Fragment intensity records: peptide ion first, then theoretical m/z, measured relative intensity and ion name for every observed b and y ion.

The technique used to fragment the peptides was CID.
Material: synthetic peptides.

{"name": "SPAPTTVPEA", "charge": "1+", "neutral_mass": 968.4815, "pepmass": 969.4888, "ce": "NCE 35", "peaks": {"316.150": [2, "y3"],"353.182": [1, "b4"],"454.230": [4, "b5"],"555.277": [3, "b6"],"654.346": [100, "b7"],"714.367": [16, "y7"],"785.404": [6, "y8"],"880.441": [7, "b9"]}}

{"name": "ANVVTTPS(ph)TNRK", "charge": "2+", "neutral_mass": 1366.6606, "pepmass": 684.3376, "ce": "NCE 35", "peaks": {"285.156": [61, "b3"],"303.214": [4, "y2"],"384.224": [40, "b4"],"391.681": [5, "y6^2+"],"417.257": [11, "y3"],"442.205": [8, "y7^2+"],"485.272": [23, "b5"],"492.729": [12, "y8^2+"],"518.305": [27, "y4"],"542.263": [64, "y9^2+"],"586.320": [55, "b6"],"591.798": [47, "y10^2+"],"611.285": [13, "b11^2+"],"648.819": [36, "y11^2+"],"782.356": [100, "y6"],"850.371": [4, "b8"],"883.403": [33, "y7"],"951.418": [2, "b9"],"984.451": [80, "y8"],"1065.461": [2, "b10"],"1083.519": [29, "y9"],"1182.588": [2, "y10"],"1221.562": [9, "b11"]}}

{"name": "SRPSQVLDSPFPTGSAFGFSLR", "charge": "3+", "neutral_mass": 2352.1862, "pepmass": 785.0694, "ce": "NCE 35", "peaks": {"244.140": [2, "b2"],"375.235": [8, "y3"],"384.722": [2, "b7^2+"],"442.235": [1, "b8^2+"],"485.751": [6, "b9^2+"],"522.303": [7, "y4"],"534.278": [8, "b10^2+"],"556.284": [3, "b5"],"570.296": [100, "y11^2+"],"579.325": [19, "y5"],"607.812": [24, "b11^2+"],"643.830": [2, "y12^2+"],"655.352": [8, "b6"],"656.338": [9, "b12^2+"],"692.356": [30, "y13^2+"],"706.862": [11, "b13^2+"],"726.393": [33, "y6"],"735.373": [19, "b14^2+"],"768.436": [11, "b7"],"797.430": [11, "y7"],"814.407": [16, "b16^2+"],"849.928": [4, "y16^2+"],"883.463": [11, "b8"],"884.462": [17, "y8"],"887.942": [19, "b17^2+"],"916.452": [6, "b18^2+"],"941.484": [15, "y9"],"970.495": [22, "b9"],"989.987": [11, "b19^2+"],"1033.503": [4, "b20^2+"],"1042.532": [7, "y10"],"1055.534": [9, "y20^2+"],"1139.584": [39, "y11"],"1214.616": [55, "b11"],"1286.653": [3, "y12"],"1383.706": [4, "y13"]}}

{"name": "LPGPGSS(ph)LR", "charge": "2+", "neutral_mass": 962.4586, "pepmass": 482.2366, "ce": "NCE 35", "peaks": {"175.119": [8, "y1"],"211.144": [9, "b2"],"268.166": [5, "b3"],"271.620": [2, "y4^2+"],"288.203": [43, "y2"],"300.131": [1, "y5^2+"],"348.657": [7, "y6^2+"],"365.218": [3, "b4"],"377.168": [52, "y7^2+"],"422.240": [2, "b5"],"425.695": [100, "y8^2+"],"455.201": [10, "y3"],"542.233": [3, "y4"],"599.255": [7, "y5"],"676.270": [8, "b7"],"696.308": [8, "y6"],"753.329": [20, "y7"],"789.354": [3, "b8"],"850.382": [2, "y8"]}}

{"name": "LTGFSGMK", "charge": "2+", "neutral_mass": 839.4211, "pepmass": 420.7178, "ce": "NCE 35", "peaks": {"147.113": [2, "y1"],"215.139": [29, "b2"],"335.175": [2, "y3"],"364.176": [2, "y7^2+"],"569.275": [2, "y5"],"626.297": [100, "y6"],"694.323": [3, "b7"],"727.344": [19, "y7"]}}

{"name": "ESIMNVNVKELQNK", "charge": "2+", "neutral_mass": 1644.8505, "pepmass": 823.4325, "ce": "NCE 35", "peaks": {"261.156": [12, "y2"],"330.166": [8, "b3"],"389.214": [8, "y3"],"502.298": [31, "y4"],"536.311": [8, "y9^2+"],"575.249": [4, "b5"],"593.333": [15, "y10^2+"],"629.329": [8, "b11^2+"],"631.341": [35, "y5"],"658.853": [42, "y11^2+"],"674.318": [12, "b6"],"693.358": [12, "b12^2+"],"715.395": [35, "y12^2+"],"750.380": [19, "b13^2+"],"758.911": [27, "y13^2+"],"759.436": [81, "y6"],"788.361": [12, "b7"],"858.504": [19, "y7"],"887.429": [12, "b8"],"972.547": [100, "y8"],"1015.524": [8, "b9"],"1071.616": [35, "y9"],"1144.567": [19, "b10"],"1185.659": [46, "y10"],"1257.651": [15, "b11"],"1316.699": [15, "y11"],"1385.709": [12, "b12"],"1499.752": [8, "b13"]}}

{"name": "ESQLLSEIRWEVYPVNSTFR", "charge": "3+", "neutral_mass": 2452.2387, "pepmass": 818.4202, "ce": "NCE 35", "peaks": {"312.659": [9, "y5^2+"],"410.719": [32, "y7^2+"],"458.225": [9, "b4"],"492.251": [27, "y8^2+"],"510.267": [5, "y4"],"528.788": [5, "b9^2+"],"541.785": [9, "y9^2+"],"571.309": [14, "b5"],"606.306": [5, "y10^2+"],"621.828": [14, "b10^2+"],"624.310": [18, "y5"],"658.341": [9, "b6"],"686.349": [68, "b11^2+"],"699.346": [27, "y11^2+"],"723.378": [41, "y6"],"735.883": [100, "b12^2+"],"777.397": [55, "y12^2+"],"787.383": [36, "b7"],"833.939": [18, "y13^2+"],"898.460": [18, "y14^2+"],"900.467": [14, "b8"],"915.475": [5, "b15^2+"],"941.976": [59, "y15^2+"],"983.495": [82, "y8"],"998.518": [59, "y16^2+"],"1055.060": [9, "y17^2+"],"1056.568": [27, "b9"],"1066.537": [5, "b18^2+"],"1082.563": [27, "y9"],"1119.089": [9, "y18^2+"],"1162.605": [5, "y19^2+"],"1211.605": [5, "y10"],"1470.759": [9, "b12"]}}

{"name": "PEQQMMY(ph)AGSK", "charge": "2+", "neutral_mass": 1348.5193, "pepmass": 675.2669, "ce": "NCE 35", "peaks": {"227.103": [22, "b2"],"234.145": [3, "y2"],"291.166": [14, "y3"],"355.161": [44, "b3"],"362.203": [30, "y4"],"368.640": [6, "y6^2+"],"434.161": [5, "y7^2+"],"483.220": [31, "b4"],"498.190": [1, "y8^2+"],"562.219": [13, "y9^2+"],"605.233": [61, "y5"],"614.260": [25, "b5"],"626.741": [34, "y10^2+"],"736.274": [69, "y6"],"745.301": [21, "b6"],"867.314": [100, "y7"],"988.330": [20, "b7"],"995.373": [9, "y8"],"1059.368": [13, "b8"],"1116.389": [8, "b9"],"1123.431": [5, "y9"],"1203.421": [6, "b10"],"1252.474": [5, "y10"]}}

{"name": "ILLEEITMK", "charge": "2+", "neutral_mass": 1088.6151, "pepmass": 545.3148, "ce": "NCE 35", "peaks": {"227.175": [27, "b2"],"278.153": [2, "y2"],"340.259": [5, "b3"],"379.201": [6, "y3"],"432.231": [8, "y7^2+"],"469.302": [3, "b4"],"488.773": [2, "y8^2+"],"492.285": [3, "y4"],"598.345": [2, "b5"],"621.328": [8, "y5"],"711.429": [4, "b6"],"750.370": [23, "y6"],"812.476": [2, "b7"],"863.454": [100, "y7"],"943.517": [2, "b8"],"976.538": [6, "y8"]}}

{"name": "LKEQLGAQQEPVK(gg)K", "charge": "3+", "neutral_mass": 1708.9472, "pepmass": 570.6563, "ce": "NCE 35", "peaks": {"242.186": [8, "b2"],"293.190": [15, "y4^2+"],"370.719": [4, "b7^2+"],"371.229": [7, "b3"],"389.251": [7, "y2"],"421.740": [5, "y6^2+"],"434.748": [9, "b8^2+"],"485.769": [7, "y7^2+"],"488.319": [3, "y3"],"498.777": [13, "b9^2+"],"499.287": [18, "b4"],"521.288": [3, "y8^2+"],"549.799": [34, "y9^2+"],"563.299": [6, "b10^2+"],"585.372": [100, "y4"],"606.341": [7, "y10^2+"],"611.825": [2, "b11^2+"],"612.372": [24, "b5"],"661.359": [4, "b12^2+"],"669.393": [4, "b6"],"670.370": [5, "y11^2+"],"714.414": [21, "y5"],"734.891": [16, "y12^2+"],"740.430": [15, "b7"],"782.428": [12, "b13^2+"],"798.939": [9, "y13^2+"],"842.473": [11, "y6"],"868.489": [11, "b8"],"996.547": [3, "b9"],"1125.590": [4, "b10"]}}